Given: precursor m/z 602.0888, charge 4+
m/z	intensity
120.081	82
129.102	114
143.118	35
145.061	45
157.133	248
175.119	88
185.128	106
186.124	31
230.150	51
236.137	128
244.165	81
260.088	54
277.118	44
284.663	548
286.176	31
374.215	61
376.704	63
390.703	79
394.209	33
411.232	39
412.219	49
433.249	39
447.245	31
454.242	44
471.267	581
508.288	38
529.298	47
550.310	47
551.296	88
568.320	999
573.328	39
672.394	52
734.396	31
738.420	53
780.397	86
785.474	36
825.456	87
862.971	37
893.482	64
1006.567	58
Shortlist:
  ALTKDNHLLGKFELSGIPPAQR (99%)
Formula: C108H177N31O31 | Precursor error: +1.4 ppm | Bonds covered: 14 of 21
Fragment matches: 120.081 (imm(F)) | 145.061 (internal-SG) | 157.133 (a2) | 175.119 (y1) | 185.128 (b2) | 186.124 (internal-GK) | 230.150 (internal-TK) | 236.137 (y4++) | 277.118 (internal-FE) | 284.663 (y5++) | 286.176 (b3) | 374.215 (y3) | 390.703 (b7++) | 394.209 (internal-PPAQ) | 447.245 (b8++) | 454.242 (y4-NH3) | 471.267 (y4) | 529.298 (b5) | 551.296 (y5-NH3) | 568.320 (y5) | 734.396 (b13++) | 738.420 (y7) | 780.397 (b7) | 825.456 (y8) | 862.971 (b16++) | 893.482 (b8) | 1006.567 (b9)

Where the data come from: Sample origin: Plasmodium falciparum 3D7. Recorded for this sample: material: infected red blood cells, mid-trophozoite stage; genotype: PTP7-GFP endogenous tag; treatment: GFP-Trap pull-down of PTP7-GFP; time: mid-trophozoite stage; medium: RPMI 1640 with human serum and AlbuMAX II, human red blood cells; extract: co-immunoprecipitation eluate (GFP-Trap). Protease: trypsin. Measurements were performed with Q Exactive HF as the instrument.